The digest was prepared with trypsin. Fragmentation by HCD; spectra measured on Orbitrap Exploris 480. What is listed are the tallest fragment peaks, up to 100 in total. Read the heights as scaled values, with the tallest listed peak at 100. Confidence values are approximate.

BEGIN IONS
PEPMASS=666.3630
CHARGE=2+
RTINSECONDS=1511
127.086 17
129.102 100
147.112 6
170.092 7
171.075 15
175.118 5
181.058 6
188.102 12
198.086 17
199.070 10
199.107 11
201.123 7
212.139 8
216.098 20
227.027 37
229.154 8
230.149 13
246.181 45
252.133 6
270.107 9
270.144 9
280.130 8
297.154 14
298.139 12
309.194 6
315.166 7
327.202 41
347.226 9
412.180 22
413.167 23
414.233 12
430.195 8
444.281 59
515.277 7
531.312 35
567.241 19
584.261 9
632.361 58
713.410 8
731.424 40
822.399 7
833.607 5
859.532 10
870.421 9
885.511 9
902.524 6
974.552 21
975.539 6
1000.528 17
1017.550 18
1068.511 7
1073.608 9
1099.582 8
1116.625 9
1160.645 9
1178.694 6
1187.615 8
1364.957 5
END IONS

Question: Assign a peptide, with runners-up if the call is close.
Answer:
1. QSVDK[+43.0058]VTSPTKV [probable]

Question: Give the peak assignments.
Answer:
444.281	y4
632.361	y6
246.181	y2
327.202	internal PTK
731.424	y7
531.312	y5
413.167	b4-NH3
412.180	b4-H2O
216.098	b2
1017.550	y9
1000.528	y9-NH3
198.086	b2-H2O
297.154	b3-H2O
230.149	internal TK
414.233	internal SPTK
188.102	a2
298.139	b3-NH3
199.107	internal PT
199.070	b2-NH3
1116.625	y10
885.511	y8-NH3
347.226	y3
584.261	b5-NH3
430.195	b4
229.154	y2-NH3
212.139	internal TK-H2O
315.166	b3
201.123	internal VT
902.524	y8
309.194	internal PTK-H2O

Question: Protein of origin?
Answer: Caldesmon (CALD1, Q05682), residues 782 to 793.

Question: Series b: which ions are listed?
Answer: b2, b3 and b4.